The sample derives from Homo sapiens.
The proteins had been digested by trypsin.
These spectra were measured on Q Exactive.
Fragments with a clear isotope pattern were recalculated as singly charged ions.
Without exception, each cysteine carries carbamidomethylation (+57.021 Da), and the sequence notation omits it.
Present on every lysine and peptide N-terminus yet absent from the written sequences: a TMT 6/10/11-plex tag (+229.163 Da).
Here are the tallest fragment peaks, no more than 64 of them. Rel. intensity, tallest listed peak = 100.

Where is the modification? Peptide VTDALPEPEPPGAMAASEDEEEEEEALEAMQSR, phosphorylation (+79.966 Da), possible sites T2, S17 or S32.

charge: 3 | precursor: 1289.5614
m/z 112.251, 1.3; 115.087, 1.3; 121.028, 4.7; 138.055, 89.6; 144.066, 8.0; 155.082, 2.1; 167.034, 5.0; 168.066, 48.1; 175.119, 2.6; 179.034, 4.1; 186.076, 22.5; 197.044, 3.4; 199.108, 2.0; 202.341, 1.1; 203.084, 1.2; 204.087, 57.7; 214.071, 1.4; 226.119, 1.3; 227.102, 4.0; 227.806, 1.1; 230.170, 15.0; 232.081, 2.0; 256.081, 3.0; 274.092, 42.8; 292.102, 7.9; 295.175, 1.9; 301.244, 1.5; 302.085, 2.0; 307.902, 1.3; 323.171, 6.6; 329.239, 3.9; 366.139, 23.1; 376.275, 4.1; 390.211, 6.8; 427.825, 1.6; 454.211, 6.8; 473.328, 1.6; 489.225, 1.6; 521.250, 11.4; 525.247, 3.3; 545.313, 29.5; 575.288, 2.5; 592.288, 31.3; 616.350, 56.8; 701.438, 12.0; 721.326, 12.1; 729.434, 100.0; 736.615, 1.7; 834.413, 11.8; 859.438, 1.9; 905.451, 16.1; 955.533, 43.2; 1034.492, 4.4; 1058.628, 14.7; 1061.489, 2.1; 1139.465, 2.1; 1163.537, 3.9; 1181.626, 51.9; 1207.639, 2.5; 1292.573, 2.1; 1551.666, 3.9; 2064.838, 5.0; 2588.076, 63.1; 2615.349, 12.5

The modification sits at S17, so the peptide is VTDALPEPEPPGAMAAS[Phospho]EDEEEEEEALEAMQSR. There is a fit between b_4 at 616.350, b_5 at 729.434 and b_9 at 1181.626 and S17, and none between b_4 at 616.350, b_5 at 729.434 and b_9 at 1181.626 and T2. ion(s): y_5 at 592.288, y_6 at 721.326 and y_8 at 905.451 | fits: S17 | does not fit: S32.

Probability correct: 0.99
Identified fragments: 155.082: int. PG, 175.119: y_1, 199.108: int. PE-CO, 203.084: int. AM, 226.119: int. PGA, 227.102: int. PE, 230.170: whole tag, 301.244: a_1, 323.171: int. PPGA, 329.239: b_1, 390.211: y_3, 454.211: int. PPGAM, 521.250: y_4, 525.247: int. PPGAMA, 545.313: b_3, 592.288: y_5, 616.350: b_4, 701.438: a_5, 721.326: y_6, 729.434: b_5, 834.413: y_7, 905.451: y_8, 955.533: b_7, 1034.492: y_9, 1163.537: y_10, 1181.626: b_9, 1292.573: y_11, 2588.076: y_24-H3PO4